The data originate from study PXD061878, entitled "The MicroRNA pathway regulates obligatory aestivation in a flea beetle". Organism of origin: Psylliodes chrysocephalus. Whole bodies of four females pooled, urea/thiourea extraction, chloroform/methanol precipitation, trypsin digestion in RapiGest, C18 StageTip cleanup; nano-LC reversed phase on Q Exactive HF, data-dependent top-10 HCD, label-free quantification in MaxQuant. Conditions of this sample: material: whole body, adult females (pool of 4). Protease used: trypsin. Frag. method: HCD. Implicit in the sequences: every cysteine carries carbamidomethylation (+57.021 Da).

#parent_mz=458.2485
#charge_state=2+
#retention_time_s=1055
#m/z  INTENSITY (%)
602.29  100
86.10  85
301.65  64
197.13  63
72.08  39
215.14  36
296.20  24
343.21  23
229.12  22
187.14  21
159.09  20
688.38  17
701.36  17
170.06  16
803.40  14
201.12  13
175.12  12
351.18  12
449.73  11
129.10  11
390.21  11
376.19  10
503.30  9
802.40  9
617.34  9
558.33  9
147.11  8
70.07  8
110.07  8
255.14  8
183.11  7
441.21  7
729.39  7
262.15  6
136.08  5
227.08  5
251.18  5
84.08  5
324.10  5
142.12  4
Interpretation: ITVPESNR - 99%
Formula: C38H66N12O14; Calculated mass: 914.4821 Da; Error: +0.3 ppm; Share of listed intensity explained: 68%; Bonds covered: 5 of 7; Observed mass: 914.482 Da; Order not fixed by the main ion series: P4-E5, S6-N7
Matched peaks:
- y5, 602.29
- immonium L/I, 86.10
- y5 2+, 301.65
- b2-H2O, 197.13
- immonium V, 72.08
- b2, 215.14
- b3-H2O, 296.20
- a2, 187.14
- y6, 701.36
- int TV, 201.12
- y1, 175.12
- y6 2+, 351.18
- y3, 376.19
- y7, 802.40
- immonium P, 70.07
- int TV-H2O, 183.11
Apparently also in the isolation window: LDANLQSR, 2+, precursor 458.75. Ions: b2 229.12, y2 262.15, y3 390.21, y4 503.30, y5 617.34, y6 688.38, y7 803.40